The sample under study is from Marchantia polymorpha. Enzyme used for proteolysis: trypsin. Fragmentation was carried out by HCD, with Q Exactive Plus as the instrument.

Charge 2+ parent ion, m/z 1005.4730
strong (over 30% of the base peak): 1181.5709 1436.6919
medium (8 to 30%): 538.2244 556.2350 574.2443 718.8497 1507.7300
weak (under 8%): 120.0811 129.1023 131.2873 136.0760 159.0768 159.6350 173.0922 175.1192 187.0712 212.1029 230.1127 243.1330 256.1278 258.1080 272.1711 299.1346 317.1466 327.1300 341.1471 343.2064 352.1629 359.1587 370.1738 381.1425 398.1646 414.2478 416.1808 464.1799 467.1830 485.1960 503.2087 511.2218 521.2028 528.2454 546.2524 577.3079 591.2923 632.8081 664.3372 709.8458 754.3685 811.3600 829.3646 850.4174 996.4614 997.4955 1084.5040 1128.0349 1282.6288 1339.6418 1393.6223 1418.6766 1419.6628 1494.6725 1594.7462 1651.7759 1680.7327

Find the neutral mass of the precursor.
2008.931 Da, calculated as (m/z − 1.00728) × 2.

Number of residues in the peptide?
20 residues long.

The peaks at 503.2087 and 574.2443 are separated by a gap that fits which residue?
Between the peaks lies a gap of 71.0356, matching alanine (A), for which the residue mass is 71.0371.

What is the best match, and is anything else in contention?
GEATGSAPGTPSFWSYAAPR (99%)

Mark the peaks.
120.0811 [imm F], 136.0760 [imm Y], 159.0768 [a2], 173.0922 [int(AT)], 175.1192 [y1], 187.0712 [b2], 230.1127 [a3], 256.1278 [int(SAP)], 258.1080 [b3], 272.1711 [y2], 317.1466 [int(ATGS)], 341.1471 [b4-H2O], 343.2064 [y3], 359.1587 [b4], 398.1646 [b5-H2O], 414.2478 [y4], 416.1808 [b5], 485.1960 [b6-H2O], 503.2087 [b6], 546.2524 [a7], 556.2350 [b7-H2O], 574.2443 [b7], 577.3079 [y5], 591.2923 [y10²⁺], 632.8081 [y11-H2O²⁺], 664.3372 [y6], 709.8458 [y13-H2O²⁺], 718.8497 [y13²⁺], 754.3685 [y14²⁺], 811.3600 [b10-H2O], 829.3646 [b10], 850.4174 [y7], 996.4614 [precursor-H2O²⁺], 997.4955 [y8], 1084.5040 [y9], 1181.5709 [y10], 1282.6288 [y11], 1339.6418 [y12], 1418.6766 [y13-H2O], 1419.6628 [y13-NH3], 1436.6919 [y13], 1507.7300 [y14], 1594.7462 [y15], 1651.7759 [y16]

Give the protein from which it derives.
Uncharacterized protein (AXG93_1617s1300, A0A176W8K9), residues 103 to 122.